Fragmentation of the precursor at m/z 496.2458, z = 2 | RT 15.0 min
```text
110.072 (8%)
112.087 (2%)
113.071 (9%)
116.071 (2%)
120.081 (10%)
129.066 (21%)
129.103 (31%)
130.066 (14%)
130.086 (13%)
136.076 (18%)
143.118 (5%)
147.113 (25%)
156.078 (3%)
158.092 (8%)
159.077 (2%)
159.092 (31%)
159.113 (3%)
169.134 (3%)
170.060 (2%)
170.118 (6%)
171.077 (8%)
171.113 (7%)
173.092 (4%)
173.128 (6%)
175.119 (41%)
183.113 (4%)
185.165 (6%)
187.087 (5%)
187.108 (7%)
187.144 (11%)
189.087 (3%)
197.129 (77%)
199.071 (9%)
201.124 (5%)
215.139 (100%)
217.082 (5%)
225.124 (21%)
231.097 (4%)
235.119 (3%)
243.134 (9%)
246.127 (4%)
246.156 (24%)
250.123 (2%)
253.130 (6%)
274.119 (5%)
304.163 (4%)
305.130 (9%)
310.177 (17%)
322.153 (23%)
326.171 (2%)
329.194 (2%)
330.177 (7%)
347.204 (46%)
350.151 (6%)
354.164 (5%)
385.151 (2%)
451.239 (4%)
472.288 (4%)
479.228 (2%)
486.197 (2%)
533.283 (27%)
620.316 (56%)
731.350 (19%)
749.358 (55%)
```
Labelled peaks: 175.119 [y1] | 246.156 [y2] | 347.204 [y3] | 533.283 [y4] | 620.316 [y5] | 749.358 [y6] | 243.134 [b2] | 158.092 [y1-NH3] | 329.194 [y3-H2O] | 330.177 [y3-NH3] | 731.350 [y6-H2O] | 225.124 [b2-H2O] | 354.164 [b3-H2O] | 215.139 [a2] | 173.092 [int TA] | 189.087 [int ES-CO] | 199.071 [int ES-H2O] | 217.082 [int ES] | 274.119 [int SW] | 112.087 [imm R-NH3] | 159.092 [imm W]
Proposed peptide: EIESWTAR, probability 0.99
Modifications: none; Calculated monoisotopic mass: 990.4771 Da; Bonds covered: 6 of 7; Observed mass: 990.477 Da; Residues the ladder does not order: E1-I2

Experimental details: Proteolysis was carried out with trypsin. Data were collected on Q Exactive.